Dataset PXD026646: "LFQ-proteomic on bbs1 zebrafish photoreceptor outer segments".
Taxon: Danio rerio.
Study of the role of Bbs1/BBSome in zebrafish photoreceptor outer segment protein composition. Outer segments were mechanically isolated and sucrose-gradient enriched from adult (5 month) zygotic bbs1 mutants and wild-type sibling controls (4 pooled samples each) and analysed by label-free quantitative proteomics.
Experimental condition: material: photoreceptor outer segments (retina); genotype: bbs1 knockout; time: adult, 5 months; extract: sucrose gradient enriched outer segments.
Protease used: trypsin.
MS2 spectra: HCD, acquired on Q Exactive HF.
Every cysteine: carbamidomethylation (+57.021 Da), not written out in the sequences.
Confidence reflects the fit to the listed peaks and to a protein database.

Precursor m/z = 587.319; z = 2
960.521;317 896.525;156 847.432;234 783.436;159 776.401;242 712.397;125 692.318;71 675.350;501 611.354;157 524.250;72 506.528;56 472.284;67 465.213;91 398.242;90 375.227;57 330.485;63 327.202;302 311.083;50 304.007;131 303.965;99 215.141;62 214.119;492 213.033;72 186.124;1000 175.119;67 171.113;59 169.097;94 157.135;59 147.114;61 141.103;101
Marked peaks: {"147.114": "y1+", "465.213": "y4+", "675.350": "y6+", "776.401": "y7+", "847.432": "y8+", "960.521": "y9+", "214.119": "b2+", "327.202": "b3+", "398.242": "b4+", "611.354": "y6-CH4SO+", "712.397": "y7-CH4SO+", "783.436": "y8-CH4SO+", "896.525": "y9-CH4SO+", "186.124": "a2+"}
Proposed peptide: NVLATPIM[+15.9949]NGK - 0.99
Calculated monoisotopic mass: 1172.6223 Da; Backbone bonds with an ion: 6 of 10; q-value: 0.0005; Protein: Phosphodiesterase (pde6a, Q800E7); Organism: Danio rerio; Neutral mass: 1172.623 Da